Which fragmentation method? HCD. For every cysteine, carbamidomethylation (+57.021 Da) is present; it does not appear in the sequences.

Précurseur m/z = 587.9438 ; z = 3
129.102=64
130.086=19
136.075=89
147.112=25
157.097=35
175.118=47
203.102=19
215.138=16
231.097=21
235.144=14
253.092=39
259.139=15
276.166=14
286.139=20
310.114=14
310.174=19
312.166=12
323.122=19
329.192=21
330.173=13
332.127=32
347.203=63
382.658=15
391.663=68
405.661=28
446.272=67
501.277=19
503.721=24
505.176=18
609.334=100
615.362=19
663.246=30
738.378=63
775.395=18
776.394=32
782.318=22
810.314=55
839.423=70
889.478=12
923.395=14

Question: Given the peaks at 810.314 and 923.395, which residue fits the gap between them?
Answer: They sit 113.081 apart, and that matches leucine or isoleucine (L/I) (residue mass 113.084).

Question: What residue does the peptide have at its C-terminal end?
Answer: R (arginine).

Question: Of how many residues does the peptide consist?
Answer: 15 amino acid residues.

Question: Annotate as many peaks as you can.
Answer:
  175.12 y1
  276.17 y2
  347.20 y3
  446.27 y4
  609.33 y5
  738.38 y6
  839.42 y7
  253.09 b2
  505.18 b4
  663.25 b6
  332.13 b6²⁺
  810.31 b7
  405.66 b7²⁺
  923.40 b8
  259.14 y2-NH3
  329.19 y3-H2O
  330.17 y3-NH3
  323.12 b6-H2O²⁺
  503.72 b9-H2O²⁺
  782.32 a7
  203.10 internal TE-CO
  215.14 internal LT
  231.10 internal TE
  136.08 Imm-Y

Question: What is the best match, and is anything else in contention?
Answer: DHDHTGFLTEYVATR (very strong)